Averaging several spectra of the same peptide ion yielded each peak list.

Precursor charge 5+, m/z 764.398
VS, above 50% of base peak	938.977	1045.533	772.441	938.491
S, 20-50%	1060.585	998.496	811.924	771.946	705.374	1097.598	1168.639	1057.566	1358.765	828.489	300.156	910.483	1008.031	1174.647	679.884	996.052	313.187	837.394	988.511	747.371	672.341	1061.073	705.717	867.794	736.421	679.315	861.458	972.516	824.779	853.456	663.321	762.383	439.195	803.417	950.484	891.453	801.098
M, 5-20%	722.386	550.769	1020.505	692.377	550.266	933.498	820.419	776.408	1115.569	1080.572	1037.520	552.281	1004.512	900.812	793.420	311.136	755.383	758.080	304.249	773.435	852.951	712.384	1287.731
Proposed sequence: EQAQIQGYTVVEASTVVATHLNHLISQHAAELFGR (0.90)
Mods: none | Calculated mass: 3816.9547 Da | Protein match: Flagellar biosynthesis protein FlhA (flhA, P76298) | Protein positions: 472-506 | Species: Escherichia coli
Fragment annotation: 300.156 [internal VEA]; 311.136 [b3-H2O]; 313.187 [internal AQI]; 439.195 [b4-H2O]; 552.281 [b5-H2O]; 692.377 [y6]; 705.374 [y19^3+]; 705.717 [y19^3+ isotope]; 755.383 [b7]; 801.098 [y22^3+]; 824.779 [y23^3+]; 853.456 [y15^2+]; 867.794 [y24^3+]; 900.812 [y25^3+]; 972.516 [y17^2+]; 1008.031 [y18^2+]; 1057.566 [y19^2+]; 1115.569 [y10]

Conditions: The sample is from Escherichia coli. How were the ions fragmented? By HCD.